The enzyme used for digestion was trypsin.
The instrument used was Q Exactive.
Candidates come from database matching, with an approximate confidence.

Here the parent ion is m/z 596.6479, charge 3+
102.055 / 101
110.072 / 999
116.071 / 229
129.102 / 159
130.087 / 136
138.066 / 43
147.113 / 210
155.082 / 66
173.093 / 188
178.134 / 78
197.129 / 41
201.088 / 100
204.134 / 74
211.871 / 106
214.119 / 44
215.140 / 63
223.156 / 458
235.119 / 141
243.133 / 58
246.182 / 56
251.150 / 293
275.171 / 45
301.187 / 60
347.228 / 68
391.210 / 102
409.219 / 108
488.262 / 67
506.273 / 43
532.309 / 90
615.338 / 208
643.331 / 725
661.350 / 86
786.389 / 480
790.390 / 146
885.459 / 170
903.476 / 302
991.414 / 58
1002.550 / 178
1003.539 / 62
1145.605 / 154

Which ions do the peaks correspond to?
147.113: y1; 246.182: y2; 347.228: y3; 532.309: y5; 661.350: y6; 790.390: y7; 903.476: y8; 1002.550: y9; 1145.605: y10; 251.150: b2; 409.219: b4; 506.273: b5; 643.331: b6; 786.389: b7; 885.459: b8; 129.102: y1-H2O; 130.087: y1-NH3; 391.210: b4-H2O; 488.262: b5-H2O; 223.156: a2; 615.338: a6; 215.140: int. E(me)V-CO; 235.119: int. PH; 243.133: int. E(me)V; 102.055: imm E; 110.072: imm H

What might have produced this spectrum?
HIGTPHE(me)VLEEGQTVK (probable, 90%)

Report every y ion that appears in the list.
y1, y2, y3, y5, y6, y7, y8, y9 and y10.